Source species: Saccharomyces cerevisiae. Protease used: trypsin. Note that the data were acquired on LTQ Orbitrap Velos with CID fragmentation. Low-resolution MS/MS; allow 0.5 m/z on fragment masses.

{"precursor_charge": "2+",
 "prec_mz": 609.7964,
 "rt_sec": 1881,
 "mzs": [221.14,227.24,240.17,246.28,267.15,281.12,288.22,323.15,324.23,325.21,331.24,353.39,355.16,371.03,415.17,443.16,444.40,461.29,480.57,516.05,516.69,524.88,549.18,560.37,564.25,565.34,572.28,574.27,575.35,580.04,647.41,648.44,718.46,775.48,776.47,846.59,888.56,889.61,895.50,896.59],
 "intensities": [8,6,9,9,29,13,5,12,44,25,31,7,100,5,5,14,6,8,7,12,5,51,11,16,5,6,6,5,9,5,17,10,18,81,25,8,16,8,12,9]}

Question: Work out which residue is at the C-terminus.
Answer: The residue is histidine (H).

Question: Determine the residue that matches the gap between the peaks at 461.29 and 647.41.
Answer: The distance between the peaks is 186.12, which fits the residue mass of tryptophan (W), 186.08.

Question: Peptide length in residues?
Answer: A total of 11 residues.

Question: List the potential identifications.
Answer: VAC(cam)IGAWHPAH
Estimated confidence: 99%
Competing matches: none in contention

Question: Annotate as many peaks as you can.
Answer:
227.24,y2
324.23,y3
331.24,b3
461.29,y4
524.88,y9²⁺
560.37,y10²⁺
572.28,b6
647.41,y5
718.46,y6
775.48,y7
776.47,y7 iso1
888.56,y8
889.61,y8 iso1
895.50,b8
896.59,b8 iso1